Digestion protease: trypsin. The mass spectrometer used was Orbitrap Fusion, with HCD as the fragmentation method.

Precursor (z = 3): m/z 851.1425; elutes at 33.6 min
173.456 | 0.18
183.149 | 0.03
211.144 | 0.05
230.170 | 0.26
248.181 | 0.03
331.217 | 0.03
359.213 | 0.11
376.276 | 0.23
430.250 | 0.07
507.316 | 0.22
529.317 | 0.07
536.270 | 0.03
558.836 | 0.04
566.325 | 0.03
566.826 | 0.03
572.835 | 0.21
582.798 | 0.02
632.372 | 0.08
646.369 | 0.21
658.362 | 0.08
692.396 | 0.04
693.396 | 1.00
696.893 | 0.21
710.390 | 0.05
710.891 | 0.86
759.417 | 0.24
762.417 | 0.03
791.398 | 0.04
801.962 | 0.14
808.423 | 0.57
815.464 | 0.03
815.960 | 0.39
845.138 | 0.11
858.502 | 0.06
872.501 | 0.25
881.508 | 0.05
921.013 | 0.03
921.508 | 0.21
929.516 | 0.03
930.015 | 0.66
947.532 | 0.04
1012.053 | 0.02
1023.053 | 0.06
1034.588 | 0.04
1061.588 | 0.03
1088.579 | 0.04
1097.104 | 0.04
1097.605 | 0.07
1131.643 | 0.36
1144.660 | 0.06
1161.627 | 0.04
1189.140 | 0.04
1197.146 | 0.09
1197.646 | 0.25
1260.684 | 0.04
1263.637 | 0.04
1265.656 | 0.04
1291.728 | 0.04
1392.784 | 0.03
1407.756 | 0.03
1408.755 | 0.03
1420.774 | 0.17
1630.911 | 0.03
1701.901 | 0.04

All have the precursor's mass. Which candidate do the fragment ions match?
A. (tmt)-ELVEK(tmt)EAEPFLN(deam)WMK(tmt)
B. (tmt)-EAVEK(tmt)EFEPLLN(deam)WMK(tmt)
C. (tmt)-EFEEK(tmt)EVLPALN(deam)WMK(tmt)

B.

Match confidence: very high
Interpreted peaks: 183.15: PL-CO internal | 211.14: PL internal | 230.17: whole tag | 331.22: a1 | 359.21: b1 | 376.28: y1 | 430.25: b2 | 507.32: y2 | 529.32: b3 | 566.33: y7++ | 566.83: y7++ isotope | 572.84: b6++ | 646.37: b7++ | 658.36: b4 | 693.40: y3 | 710.89: b8++ | 759.42: b9++ | 791.40: y4-NH3 | 808.42: y4 | 815.96: b10++ | 845.14: p-H2O+++ | 872.50: b11++ | 921.01: b12-H2O++ | 921.51: y5 | 930.02: b12++ | 947.53: y11++ | 1012.05: y12++ | 1023.05: b13++ | 1034.59: y6 | 1061.59: y13++ | 1088.58: b14++ | 1097.10: y14++ | 1097.61: y14++ isotope | 1131.64: y7 | 1144.66: b6 | 1260.68: y8 | 1291.73: b7 | 1392.78: a8 | 1407.76: y9 | 1408.76: y9 isotope | 1420.77: b8 | 1630.91: b10